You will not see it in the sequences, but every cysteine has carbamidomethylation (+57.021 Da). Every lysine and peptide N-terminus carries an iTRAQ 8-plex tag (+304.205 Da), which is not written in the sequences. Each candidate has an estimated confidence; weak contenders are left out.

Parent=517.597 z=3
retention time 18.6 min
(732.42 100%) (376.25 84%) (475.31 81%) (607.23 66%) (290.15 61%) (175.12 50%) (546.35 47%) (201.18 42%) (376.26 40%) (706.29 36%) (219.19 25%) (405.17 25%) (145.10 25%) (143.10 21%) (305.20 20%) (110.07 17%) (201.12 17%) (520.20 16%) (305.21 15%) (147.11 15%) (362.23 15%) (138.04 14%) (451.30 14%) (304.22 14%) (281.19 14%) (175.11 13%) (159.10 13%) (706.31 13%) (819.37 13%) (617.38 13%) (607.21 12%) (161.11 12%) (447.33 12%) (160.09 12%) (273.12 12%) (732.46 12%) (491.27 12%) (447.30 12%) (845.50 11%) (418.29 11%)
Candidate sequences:
1. AVAADLVSDDDR, near certain
Formula: C57[13C]7H107N18[15N]O25; Calculated mass: 1549.7891 Da; Intensity explained: 59%; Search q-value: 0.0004; Stretches of unproven order: none
Interpreted peaks: 732.42 b5 | 376.25 b1 | 475.31 b2 | 607.23 y5 | 290.15 y2 | 175.12 y1 | 546.35 b3 | 706.29 y6 | 405.17 y3 | 520.20 y4 | 819.37 y7 | 617.38 b4 | 447.33 a2 | 273.12 y2-NH3 | 845.50 b6

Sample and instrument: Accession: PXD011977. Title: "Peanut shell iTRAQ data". The sample derives from Arachis hypogaea. Conditions of this sample: run type: fraction series; material: shell; extract: high-pH reversed-phase peptide fraction; itraq channels: mixed treatment conditions. Protein digestion was performed with trypsin. The data come from TripleTOF 5600.